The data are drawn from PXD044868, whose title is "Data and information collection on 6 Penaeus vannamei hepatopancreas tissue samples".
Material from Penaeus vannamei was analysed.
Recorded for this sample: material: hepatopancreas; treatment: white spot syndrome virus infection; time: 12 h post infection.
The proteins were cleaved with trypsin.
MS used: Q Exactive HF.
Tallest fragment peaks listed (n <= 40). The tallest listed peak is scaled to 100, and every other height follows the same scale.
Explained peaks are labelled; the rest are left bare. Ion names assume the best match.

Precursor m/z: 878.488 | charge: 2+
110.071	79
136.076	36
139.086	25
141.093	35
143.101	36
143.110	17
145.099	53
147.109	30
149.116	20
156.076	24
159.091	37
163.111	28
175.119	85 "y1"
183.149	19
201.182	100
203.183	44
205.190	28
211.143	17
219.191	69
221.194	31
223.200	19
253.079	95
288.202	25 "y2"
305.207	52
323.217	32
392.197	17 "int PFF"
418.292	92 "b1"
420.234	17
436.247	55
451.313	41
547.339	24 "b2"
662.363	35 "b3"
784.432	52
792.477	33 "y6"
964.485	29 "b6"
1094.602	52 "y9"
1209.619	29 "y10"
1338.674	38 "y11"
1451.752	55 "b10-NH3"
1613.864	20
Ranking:
* [iTRAQ8plex]-LEDSSQPFFIIR - 99%
Modified residues: an iTRAQ 8-plex tag on the N-terminus
Formula: C74[13C]7H126N19[15N]O23
Monoisotopic mass: 1754.9510 Da
Explained intensity: 32%
Bonds covered: 6 of 11
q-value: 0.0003
Source protein: RNA helicase (C7M84_010856, A0A423T2W4)
Location: 164-175
Neutral mass: 1754.961 Da
Order taken from the database: S4-Q6, P7-I10